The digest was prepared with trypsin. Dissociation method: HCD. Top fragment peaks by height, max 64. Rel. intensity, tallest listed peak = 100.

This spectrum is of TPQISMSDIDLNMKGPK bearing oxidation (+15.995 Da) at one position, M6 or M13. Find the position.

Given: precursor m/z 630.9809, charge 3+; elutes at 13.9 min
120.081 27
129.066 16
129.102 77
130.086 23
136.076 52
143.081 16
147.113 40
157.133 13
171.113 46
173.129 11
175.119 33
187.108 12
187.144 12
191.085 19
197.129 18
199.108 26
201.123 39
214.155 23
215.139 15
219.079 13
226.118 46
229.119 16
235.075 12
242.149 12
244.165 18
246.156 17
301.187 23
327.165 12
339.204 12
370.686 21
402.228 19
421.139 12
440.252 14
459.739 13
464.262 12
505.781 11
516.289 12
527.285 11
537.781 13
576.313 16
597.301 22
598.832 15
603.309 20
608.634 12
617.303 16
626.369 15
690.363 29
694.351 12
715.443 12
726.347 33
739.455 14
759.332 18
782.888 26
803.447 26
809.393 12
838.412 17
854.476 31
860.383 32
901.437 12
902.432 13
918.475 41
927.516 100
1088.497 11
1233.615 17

On the basis of y6 at 690.363, b8 at 860.383 and y8 at 918.475, the site that fits is M13, not M6. M13 is the modified position, so the peptide reads TPQISMSDIDLNM[Oxidation]KGPK.

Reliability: 0.99
Explained peaks:
129.102  y1-H2O
130.086  y1-NH3
147.113  y1
171.113  a2
199.108  b2
244.165  y2
301.187  y3
327.165  b3
339.204  internal PQI
402.228  y7(2+)
421.139  internal SMSD
440.252  b4
459.739  y8(2+)
516.289  y9(2+)
527.285  b5
576.313  y5
597.301  y16(3+)
617.303  y11(2+)
690.363  y6
694.351  y13-CH4SO(2+)
726.347  y13(2+)
782.888  y14(2+)
803.447  y7
838.412  y15-NH3(2+)
854.476  y8-CH4SO
860.383  b8
901.437  y8-NH3
902.432  y8-NH3 13C
918.475  y8
1088.497  b10
1233.615  y11